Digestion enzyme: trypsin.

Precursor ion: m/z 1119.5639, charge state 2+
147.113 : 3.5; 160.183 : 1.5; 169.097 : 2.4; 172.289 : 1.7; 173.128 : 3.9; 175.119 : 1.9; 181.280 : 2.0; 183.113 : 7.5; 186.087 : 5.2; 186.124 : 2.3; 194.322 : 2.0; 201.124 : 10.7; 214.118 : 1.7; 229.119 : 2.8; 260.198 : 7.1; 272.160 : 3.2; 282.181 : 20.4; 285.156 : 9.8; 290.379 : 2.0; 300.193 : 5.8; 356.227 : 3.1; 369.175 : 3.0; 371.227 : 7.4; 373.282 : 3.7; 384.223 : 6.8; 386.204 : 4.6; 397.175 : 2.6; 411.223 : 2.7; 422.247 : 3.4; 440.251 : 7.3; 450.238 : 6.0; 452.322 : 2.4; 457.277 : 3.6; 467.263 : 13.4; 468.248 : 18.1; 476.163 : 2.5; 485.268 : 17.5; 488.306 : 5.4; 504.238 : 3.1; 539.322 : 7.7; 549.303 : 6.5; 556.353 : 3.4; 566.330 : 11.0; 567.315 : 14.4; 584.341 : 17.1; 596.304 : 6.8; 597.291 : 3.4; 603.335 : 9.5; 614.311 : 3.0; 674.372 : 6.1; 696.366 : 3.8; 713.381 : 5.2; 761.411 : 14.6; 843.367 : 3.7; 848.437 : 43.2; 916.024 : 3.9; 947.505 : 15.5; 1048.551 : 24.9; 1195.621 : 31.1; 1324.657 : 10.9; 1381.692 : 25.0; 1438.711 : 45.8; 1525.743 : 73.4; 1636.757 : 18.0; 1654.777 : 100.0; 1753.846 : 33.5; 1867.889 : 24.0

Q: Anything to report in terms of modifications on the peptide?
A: No, none to report.

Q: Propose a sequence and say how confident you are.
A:
1) VTVANVESGGEFTVSSADDILK (0.99)

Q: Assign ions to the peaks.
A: y1 at 147.113, a2 at 173.128, b2-H2O at 183.113, internal AN at 186.087, internal NV-CO at 186.124, b2 at 201.124, internal NV at 214.118, internal VE at 229.119, y2 at 260.198, internal TVA at 272.160, b3-H2O at 282.181, internal VAN at 285.156, b3 at 300.193, b4 at 371.227, y3 at 373.282, internal VANV at 384.223, internal TVAN at 386.204, a5 at 457.277, b5-H2O at 467.263, b5-NH3 at 468.248, b5 at 485.268, y4 at 488.306, b6-H2O at 566.330, b6-NH3 at 567.315, b6 at 584.341, y5 at 603.335, y6 at 674.372, b7-NH3 at 696.366, b7 at 713.381, y7 at 761.411, y8 at 848.437, y9 at 947.505, y10 at 1048.551, y11 at 1195.621, y12 at 1324.657, y13 at 1381.692, y14 at 1438.711, y15 at 1525.743, y16-H2O at 1636.757, y16 at 1654.777, y17 at 1753.846, y18 at 1867.889

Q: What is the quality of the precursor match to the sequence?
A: The calculated value is m/z 1119.5604, and the resulting error is +3.1 ppm.

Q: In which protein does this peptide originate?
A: Peroxiredoxin-2B (PRXIIB, Q9XEX2), residues 139 to 160 (shared; other genes: 1).

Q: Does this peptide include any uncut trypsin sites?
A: No, none.